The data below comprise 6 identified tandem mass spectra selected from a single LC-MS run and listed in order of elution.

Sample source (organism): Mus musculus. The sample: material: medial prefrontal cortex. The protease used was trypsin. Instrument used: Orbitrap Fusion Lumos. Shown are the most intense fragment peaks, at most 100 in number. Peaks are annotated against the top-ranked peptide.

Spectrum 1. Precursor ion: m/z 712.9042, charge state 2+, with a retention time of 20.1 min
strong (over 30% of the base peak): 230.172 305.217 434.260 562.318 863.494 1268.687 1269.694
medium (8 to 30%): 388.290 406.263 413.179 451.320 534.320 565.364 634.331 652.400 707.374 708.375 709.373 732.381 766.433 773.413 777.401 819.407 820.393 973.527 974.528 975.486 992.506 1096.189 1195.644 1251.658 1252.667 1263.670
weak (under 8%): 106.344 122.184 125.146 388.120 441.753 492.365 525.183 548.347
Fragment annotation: y(1) +K(tmtpro) 451.32 | y(2) +N 565.36 | y(3) +S 652.40 | y(4) +N 766.43 | y(5) +P 863.49 | b(1) +(tmtpro)-E 434.26 | b(2) +Q 562.32 | b(4) +PN 773.41 | y(6)-NH3 974.53 | a(1) 406.26 | a(2) 534.32 | int(PNSN) 413.18 | cleaved tag 305.22
Assignment: (tmtpro)-EQPNSNK(tmtpro)
Match confidence: high, 99%
Alternative assignments: none in contention
Elemental formula: C48[13C]14H103N13[15N]4O20
Calculated monoisotopic mass: 1423.7916 Da
Bonds covered: 6 of 6

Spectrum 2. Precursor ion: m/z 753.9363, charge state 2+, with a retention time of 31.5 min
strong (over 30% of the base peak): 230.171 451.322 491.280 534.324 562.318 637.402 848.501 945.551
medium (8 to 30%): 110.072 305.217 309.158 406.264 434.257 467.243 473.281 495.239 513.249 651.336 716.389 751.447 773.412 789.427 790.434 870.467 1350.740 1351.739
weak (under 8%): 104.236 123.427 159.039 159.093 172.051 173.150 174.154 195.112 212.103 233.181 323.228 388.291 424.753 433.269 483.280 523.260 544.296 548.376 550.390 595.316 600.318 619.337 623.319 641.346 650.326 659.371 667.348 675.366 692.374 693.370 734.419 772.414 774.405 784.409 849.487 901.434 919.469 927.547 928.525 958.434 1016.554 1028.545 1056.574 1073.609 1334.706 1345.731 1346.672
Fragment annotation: y(1) +K(tmtpro) 451.32 | y(2) +W 637.40 | y(3) +N 751.45 | y(4) +P 848.50 | y(4) 2+ 424.75 | y(5) +P 945.55 | y(5) 2+ 473.28 | y(7) +GA 1073.61 | b(1) +(tmtpro)-E 434.26 | b(2) +G 491.28 | b(3) +A 562.32 | b(4) +P 659.37 | b(6) +PN 870.47 | y(3)-NH3 734.42 | y(5)-NH3 928.53 | y(7)-NH3 1056.57 | a(1) 406.26 | a(3) 534.32 | int(PP) 195.11 | int(PN) 212.10 | int(PPN) 309.16 | int(PPNW) 495.24 | imm. W 159.09 | cleaved tag 305.22
Assignment: (tmtpro)-EGAPPNWK(tmtpro)
Match confidence: high, 99%
Alternative assignments: none in contention
Elemental formula: C57[13C]14H109N13[15N]4O18
Calculated monoisotopic mass: 1505.8488 Da
Bonds covered: 7 of 7

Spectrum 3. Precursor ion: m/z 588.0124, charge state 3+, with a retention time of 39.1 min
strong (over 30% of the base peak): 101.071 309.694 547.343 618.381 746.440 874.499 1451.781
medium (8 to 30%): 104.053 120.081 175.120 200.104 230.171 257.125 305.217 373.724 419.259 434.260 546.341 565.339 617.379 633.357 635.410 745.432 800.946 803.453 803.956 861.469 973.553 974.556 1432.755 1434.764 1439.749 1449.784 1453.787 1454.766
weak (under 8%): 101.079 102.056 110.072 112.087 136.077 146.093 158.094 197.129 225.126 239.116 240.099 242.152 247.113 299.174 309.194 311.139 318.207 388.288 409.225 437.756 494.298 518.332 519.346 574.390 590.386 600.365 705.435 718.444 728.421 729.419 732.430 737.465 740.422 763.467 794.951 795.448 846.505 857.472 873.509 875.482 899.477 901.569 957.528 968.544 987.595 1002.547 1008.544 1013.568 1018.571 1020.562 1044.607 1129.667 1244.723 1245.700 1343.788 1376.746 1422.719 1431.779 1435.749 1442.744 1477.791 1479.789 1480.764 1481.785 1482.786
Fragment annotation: y(1) +R 175.12 | y(4) +FFK(tmtpro) 901.57 | y(6) +VE 1129.67 | y(6) 2+ 565.34 | y(7) +D 1244.72 | y(8) +V 1343.79 | b(1) +(tmtpro)-N 419.26 | b(2) +V 518.33 | b(3) +D 633.36 | b(4) +V 732.43 | b(5) +E 861.47 | b(6) +F 1008.54 | y(1)-NH3 158.09 | y(2)-NH3 590.39 | y(3)-NH3 737.47 | y(5)-NH3 1013.57 | imm. E 102.06 | imm. R-NH3 112.09 | imm. F 120.08 | cleaved tag 305.22
Assignment: (tmtpro)-NVDVEFFK(tmtpro)R
Match confidence: fairly high, 90%
Alternative assignments: none in contention
Elemental formula: C69[13C]14H130N16[15N]4O21
Calculated monoisotopic mass: 1761.0070 Da
Bonds covered: 7 of 8

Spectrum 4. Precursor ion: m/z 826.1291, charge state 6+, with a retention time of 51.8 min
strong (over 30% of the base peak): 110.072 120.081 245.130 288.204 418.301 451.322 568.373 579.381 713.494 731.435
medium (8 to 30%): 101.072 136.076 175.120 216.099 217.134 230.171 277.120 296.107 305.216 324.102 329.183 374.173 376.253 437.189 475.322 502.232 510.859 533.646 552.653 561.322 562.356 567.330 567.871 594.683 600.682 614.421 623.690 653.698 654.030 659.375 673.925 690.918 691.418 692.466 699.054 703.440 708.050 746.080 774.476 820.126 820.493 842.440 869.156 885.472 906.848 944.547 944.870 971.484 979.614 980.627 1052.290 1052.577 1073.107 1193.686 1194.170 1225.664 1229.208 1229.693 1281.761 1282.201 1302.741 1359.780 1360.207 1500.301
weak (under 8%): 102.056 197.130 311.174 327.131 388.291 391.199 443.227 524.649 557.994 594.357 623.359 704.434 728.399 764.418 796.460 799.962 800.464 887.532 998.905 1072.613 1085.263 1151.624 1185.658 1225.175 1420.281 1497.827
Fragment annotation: y(1) +R 175.12 | y(2) +L 288.20 | y(5) +LEE 659.38 | y(7) +PE 885.47 | y(11) 2+ 690.92 | y(15) 2+ 1072.61 | b(1) +(tmtpro)-A 376.25 | b(2) +V 475.32 | b(4) 2+ +LK(tmtpro) 510.86 | b(5) 2+ +D 568.37 | b(7) 2+ +PN 673.93 | b(8) 2+ +D 731.44 | b(9) 2+ +H 799.96 | b(9) 3+ 533.65 | b(10) 3+ +T 567.33 | b(12) 3+ +VC(cam) 653.70 | b(13) 3+ +Y 708.05 | int(DPN) 327.13 | int(C(cam)YL) 437.19 | int(SEK(tmtpro)D) 764.42 | imm. Q 101.07 | imm. E 102.06 | imm. H 110.07 | imm. F 120.08 | imm. Y 136.08 | cleaved tag 305.22 | b(12) 3+ M+1 654.03 | y(11) 2+ M+1 691.42 | b(9) 2+ M+1 800.46 | y(15) 2+ M+1 1073.11
Assignment: (tmtpro)-AVLK(tmtpro)DPNDHTVC(cam)YLLFANQSEK(tmtpro)DILLRPELEELR
Match confidence: high, 99%
Alternative assignments: none in contention
Elemental formula: C203[13C]21H363N51[15N]6O65S
Calculated monoisotopic mass: 4950.7099 Da
Bonds covered: 16 of 33

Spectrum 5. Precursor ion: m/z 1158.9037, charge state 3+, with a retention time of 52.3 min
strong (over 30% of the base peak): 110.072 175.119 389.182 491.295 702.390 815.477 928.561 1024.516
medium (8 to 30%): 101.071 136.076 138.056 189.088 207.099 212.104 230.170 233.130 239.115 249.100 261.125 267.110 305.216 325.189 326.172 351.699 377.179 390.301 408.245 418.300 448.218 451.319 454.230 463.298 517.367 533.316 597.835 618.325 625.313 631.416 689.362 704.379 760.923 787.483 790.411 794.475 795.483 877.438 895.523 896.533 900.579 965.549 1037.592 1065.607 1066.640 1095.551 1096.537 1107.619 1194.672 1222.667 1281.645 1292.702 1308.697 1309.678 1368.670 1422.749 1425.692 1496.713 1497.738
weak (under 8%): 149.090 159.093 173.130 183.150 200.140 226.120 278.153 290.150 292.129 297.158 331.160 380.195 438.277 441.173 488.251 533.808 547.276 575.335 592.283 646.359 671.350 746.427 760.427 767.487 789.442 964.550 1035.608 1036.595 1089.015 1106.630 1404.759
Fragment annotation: y(1) +R 175.12 | y(2) +D 290.15 | y(3) +S 377.18 | y(4) +A 448.22 | y(5) +V 547.28 | y(6) +A 618.33 | y(7) +A 689.36 | y(8) +T 790.41 | y(9) +S 877.44 | y(10) +F 1024.52 | y(11) +A 1095.55 | y(12) +W 1281.65 | y(13) +S 1368.67 | y(14) +G 1425.69 | y(15) +A 1496.71 | b(1) +(tmtpro)-W 491.30 | b(3) +PN 702.39 | b(4) +L 815.48 | b(5) +I 928.56 | b(6) +H 1065.61 | b(6) 2+ 533.32 | b(7) +E 1194.67 | b(7) 2+ 597.84 | b(8) 2+ +P 646.36 | b(10) 2+ +LD 760.43 | y(7)-H2O 671.35 | b(17)-NH3 2+ 1089.02 | a(1) 463.30 | a(4) 787.48 | int(ST) 189.09 | int(PN) 212.10 | int(HE-CO) 239.12 | int(HE-H2O) 249.10 | int(HE) 267.11 | int(PNL) 325.19 | int(PLD) 326.17 | int(STAA) 331.16 | int(IHE) 380.20 | int(PNLI) 438.28 | int(PLDQ) 454.23 | int(PNLIH) 575.34 | int(PNLIHE) 704.38 | imm. Q 101.07 | imm. H 110.07 | imm. W 159.09 | cleaved tag 305.22 | b(10) 2+ M+1 760.92
Assignment: (tmtpro)-WPNLIHEPLDQGNC(cam)AGSWAFSTAAVASDR
Match confidence: high, 99%
Alternative assignments: none in contention
Elemental formula: C147[13C]7H229N41[15N]2O47S
Calculated monoisotopic mass: 3473.6747 Da
Bonds covered: 23 of 28

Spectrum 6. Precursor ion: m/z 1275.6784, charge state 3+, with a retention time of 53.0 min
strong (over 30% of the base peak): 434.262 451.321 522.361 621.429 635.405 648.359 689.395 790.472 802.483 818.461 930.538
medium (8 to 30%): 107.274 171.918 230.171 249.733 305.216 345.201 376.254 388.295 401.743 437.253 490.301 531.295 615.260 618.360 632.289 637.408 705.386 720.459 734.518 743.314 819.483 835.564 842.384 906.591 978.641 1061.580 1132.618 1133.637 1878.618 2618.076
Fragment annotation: y(1) +K(tmtpro) 451.32 | y(2) +A 522.36 | y(3) +V 621.43 | y(4) +I 734.52 | y(5) +T 835.56 | y(6) +A 906.59 | b(1) +(tmtpro)-A 376.25 | b(2) +N 490.30 | b(3) +Q 618.36 | b(4) +A 689.40 | b(5) +I 802.48 | b(6) +Q 930.54 | b(7) +M 1061.58 | b(8) +A 1132.62 | int(PGC(cam)TQA) 615.26 | cleaved tag 305.22
Assignment: (tmtpro)-ANQAIQMAC(cam)QSLGEPGC(cam)TQAQVLSAATIVAK(tmtpro)
Match confidence: fairly high, 90%
Alternative assignments: none in contention
Elemental formula: C149[13C]14H276N42[15N]4O52S3
Calculated monoisotopic mass: 3823.9880 Da
Bonds covered: 14 of 30